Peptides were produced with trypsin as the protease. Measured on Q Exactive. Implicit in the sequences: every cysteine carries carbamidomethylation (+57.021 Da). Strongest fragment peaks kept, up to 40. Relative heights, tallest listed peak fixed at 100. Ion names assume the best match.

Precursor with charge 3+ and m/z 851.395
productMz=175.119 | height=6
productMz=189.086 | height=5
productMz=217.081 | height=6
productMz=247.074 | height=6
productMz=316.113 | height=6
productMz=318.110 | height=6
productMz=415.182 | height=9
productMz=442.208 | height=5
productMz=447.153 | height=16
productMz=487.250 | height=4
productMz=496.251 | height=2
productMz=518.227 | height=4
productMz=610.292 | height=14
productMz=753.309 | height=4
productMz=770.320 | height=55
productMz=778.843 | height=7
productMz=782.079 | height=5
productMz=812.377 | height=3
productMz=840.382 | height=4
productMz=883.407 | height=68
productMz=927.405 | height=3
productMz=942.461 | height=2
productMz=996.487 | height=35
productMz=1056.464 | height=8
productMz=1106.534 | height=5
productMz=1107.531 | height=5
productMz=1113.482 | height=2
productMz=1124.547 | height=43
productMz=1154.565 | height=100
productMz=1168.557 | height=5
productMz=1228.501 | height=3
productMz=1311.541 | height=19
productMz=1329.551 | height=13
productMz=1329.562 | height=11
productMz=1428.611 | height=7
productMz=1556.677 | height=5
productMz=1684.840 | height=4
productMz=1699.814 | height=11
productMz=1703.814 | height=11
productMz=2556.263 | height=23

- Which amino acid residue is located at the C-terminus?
  The residue is arginine (R).

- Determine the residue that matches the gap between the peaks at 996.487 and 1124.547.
  Difference 128.060, in line with glutamine (Q) (residue mass 128.059).

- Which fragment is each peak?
  - y7, 883.407
- y6, 770.320
- y9, 1124.547
- y8, 996.487
- b13-H2O, 1311.541
- y5, 610.292
- b13, 1329.551
- int. LEGD, 415.182
- b10, 1056.464
- b14, 1428.611
- b15²⁺, 778.843
- b2, 217.081
- y1, 175.119
- y9-NH3, 1107.531
- b15, 1556.677
- a2, 189.086
- y7²⁺, 442.208
- y21²⁺, 1168.557
- y9-H2O, 1106.534
- b12, 1228.501
- b9, 927.405
- b11, 1113.482
- y4, 496.251

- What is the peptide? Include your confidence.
  SESSGQTHLEGDTVQIICNTGYR
Confidence: 99%
Close rivals: none found

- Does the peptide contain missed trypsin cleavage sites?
  It has none.

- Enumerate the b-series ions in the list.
  b2, b9, b10, b11, b12, b13, b14 and b15.

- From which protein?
  Complement factor H-related protein 1 (CFHR1, Q03591), residues 97 to 119 (shared; other genes: 1).